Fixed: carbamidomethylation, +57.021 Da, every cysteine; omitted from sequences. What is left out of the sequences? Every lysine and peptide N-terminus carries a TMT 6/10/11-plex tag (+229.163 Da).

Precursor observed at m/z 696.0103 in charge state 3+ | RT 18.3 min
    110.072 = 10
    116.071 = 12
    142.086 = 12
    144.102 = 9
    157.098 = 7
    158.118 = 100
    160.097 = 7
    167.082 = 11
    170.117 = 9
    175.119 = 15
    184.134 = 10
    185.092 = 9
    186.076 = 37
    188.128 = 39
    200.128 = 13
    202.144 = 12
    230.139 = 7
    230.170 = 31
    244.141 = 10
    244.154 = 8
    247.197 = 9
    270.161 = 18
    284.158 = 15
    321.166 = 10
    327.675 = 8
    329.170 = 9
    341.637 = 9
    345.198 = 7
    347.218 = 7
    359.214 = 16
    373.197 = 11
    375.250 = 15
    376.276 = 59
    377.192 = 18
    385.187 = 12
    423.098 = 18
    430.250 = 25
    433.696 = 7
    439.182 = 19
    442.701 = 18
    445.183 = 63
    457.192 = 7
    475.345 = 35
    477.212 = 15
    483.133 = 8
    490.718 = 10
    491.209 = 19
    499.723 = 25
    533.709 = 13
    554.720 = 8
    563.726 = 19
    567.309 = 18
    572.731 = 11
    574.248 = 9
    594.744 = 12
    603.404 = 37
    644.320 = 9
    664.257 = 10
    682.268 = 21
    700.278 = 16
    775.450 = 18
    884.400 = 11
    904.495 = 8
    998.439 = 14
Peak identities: Imm-H = 110.072, intact tag = 230.170, b3++ = 284.158, b4++ = 327.675, b1 = 359.214, y1 = 376.276, b5++ = 385.187, b2 = 430.250, b6-H2O++ = 433.696, b6++ = 442.701, y2 = 475.345, b7-H2O++ = 490.718, b7-NH3++ = 491.209, b7++ = 499.723, b3 = 567.309, y4 = 603.404, y6 = 775.450, b6 = 884.400, y7 = 904.495, b7 = 998.439
Assignment: EAHSDDNPSEGDGAVK (99%)
Modifications: only the fixed ones
Chemical formula: C80[13C]8H138N22[15N]2O34
Matched intensity: 36%
From protein: Rho guanine nucleotide exchange factor 12 (Arhgef12, Q8R4H2)
Observed mass: 2085.009 Da

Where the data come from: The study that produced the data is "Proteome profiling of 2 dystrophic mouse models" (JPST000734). Species: Mus musculus. Sample details: strain: C57BL/6 background; material: tibialis anterior muscle; health: mixed: healthy and Duchenne muscular dystrophy models; time: 80 weeks of age; multiplexed genotypes: wild type, mdx, mdx52 (3 mice each); fraction: IEF fraction 20. The protease here was trypsin. MS2 spectra: HCD, acquired on Q Exactive.